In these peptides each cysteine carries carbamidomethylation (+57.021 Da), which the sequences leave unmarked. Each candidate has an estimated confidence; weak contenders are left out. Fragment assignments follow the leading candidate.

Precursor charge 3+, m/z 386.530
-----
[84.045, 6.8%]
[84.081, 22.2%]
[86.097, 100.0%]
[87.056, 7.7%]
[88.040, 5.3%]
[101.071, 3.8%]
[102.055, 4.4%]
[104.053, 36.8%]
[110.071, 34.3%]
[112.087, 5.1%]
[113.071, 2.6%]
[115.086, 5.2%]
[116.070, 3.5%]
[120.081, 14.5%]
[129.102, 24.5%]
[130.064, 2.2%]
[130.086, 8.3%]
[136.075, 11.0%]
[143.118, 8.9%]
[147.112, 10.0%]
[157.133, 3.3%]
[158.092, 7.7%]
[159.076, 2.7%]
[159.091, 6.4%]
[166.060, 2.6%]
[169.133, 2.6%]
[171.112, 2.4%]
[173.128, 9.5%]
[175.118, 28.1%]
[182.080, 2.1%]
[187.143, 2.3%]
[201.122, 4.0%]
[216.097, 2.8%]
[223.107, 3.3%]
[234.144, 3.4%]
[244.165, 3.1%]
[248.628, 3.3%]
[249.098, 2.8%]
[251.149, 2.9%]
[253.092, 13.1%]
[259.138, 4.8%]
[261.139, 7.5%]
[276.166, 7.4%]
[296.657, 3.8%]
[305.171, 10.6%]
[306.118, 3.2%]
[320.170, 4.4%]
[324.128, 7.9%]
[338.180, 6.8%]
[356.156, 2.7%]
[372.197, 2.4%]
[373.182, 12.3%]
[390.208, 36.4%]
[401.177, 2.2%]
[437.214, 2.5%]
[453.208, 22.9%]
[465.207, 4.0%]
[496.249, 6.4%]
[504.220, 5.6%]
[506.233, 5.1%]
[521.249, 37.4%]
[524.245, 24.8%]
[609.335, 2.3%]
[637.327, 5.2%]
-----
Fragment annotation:
- 86.097: imm. L/I
- 521.249: y4
- 104.053: imm. M
- 390.208: y3
- 110.071: imm. H
- 175.118: y1
- 524.245: b5
- 453.208: b4
- 253.092: int. HD
- 373.182: y3-17
- 173.128: a2
- 324.128: int. HDA
- 87.056: imm. N
- 158.092: y1-17
- 276.166: y2
- 338.180: b3
- 496.249: a5
- 504.220: y4-17
- 88.040: imm. D
- 637.327: b6
- 112.087: imm. R-17
- 506.233: b5-18
- 259.138: y2-17
- 320.170: b3-18
- 201.122: b2
- 251.149: int. LH
- 216.097: int. NT
- 437.214: int. LHDA
- 372.197: y3-18
- 609.335: a6
Candidate: SLHDAIMNTR (0.99)
PTMs: none
Chemical formula: C47H80N16O16S
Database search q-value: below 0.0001
Taxon: Phaeocystis antarctica
Order not shown by the fragments: S1-L2

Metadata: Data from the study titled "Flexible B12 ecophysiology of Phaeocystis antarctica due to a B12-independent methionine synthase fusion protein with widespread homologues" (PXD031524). Organism: Phaeocystis antarctica. Proteolysis was carried out with trypsin. The mass spectrometer used for acquisition was Q Exactive.